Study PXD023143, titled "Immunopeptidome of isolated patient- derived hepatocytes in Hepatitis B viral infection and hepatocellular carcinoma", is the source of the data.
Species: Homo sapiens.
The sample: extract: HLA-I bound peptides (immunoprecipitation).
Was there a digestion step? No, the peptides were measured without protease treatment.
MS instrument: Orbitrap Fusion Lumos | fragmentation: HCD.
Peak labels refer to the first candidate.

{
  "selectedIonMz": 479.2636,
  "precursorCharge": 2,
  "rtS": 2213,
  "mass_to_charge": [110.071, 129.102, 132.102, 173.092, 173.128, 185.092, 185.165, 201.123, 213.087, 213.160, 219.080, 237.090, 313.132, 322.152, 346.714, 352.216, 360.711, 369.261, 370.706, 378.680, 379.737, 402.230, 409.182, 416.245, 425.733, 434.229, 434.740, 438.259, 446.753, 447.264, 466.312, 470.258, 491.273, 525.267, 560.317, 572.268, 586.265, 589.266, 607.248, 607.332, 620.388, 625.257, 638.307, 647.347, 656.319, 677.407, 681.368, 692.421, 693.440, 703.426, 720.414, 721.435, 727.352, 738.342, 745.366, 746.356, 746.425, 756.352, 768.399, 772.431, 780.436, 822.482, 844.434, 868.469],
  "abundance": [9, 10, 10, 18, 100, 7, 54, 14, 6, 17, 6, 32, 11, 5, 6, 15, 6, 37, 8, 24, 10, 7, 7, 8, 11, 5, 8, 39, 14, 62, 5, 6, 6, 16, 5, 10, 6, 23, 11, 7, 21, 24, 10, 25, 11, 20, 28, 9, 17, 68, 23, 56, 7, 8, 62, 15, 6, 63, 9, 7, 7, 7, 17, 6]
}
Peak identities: 703.426 b7-18, 447.264 precursor-64^2, 745.366 y7, 721.435 b7, 185.165 a2, 369.261 b3, 237.090 y2, 681.368 y7-64, 589.266 y6, 620.388 b6, 173.092 y2-64, 693.440 a7, 213.160 b2, 844.434 y8, 525.267 y6-64, 352.216 b7-18^2, 425.733 b8-18^2, 434.740 b8^2, 780.436 y8-64, 727.352 y7-18, 219.080 y2-18, 868.469 b8, 470.258 precursor-18^2, 466.312 b4
Proposed peptides: {"LVRPPGTM[+15.9949]A": "99%"}
Modifications: oxidation on M8
Mass error: +1.4 ppm
Intensity explained: 50%
Bonds covered: 7 of 8
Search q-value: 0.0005
Taxon: Homo sapiens
Stretches of unproven order: P5-G6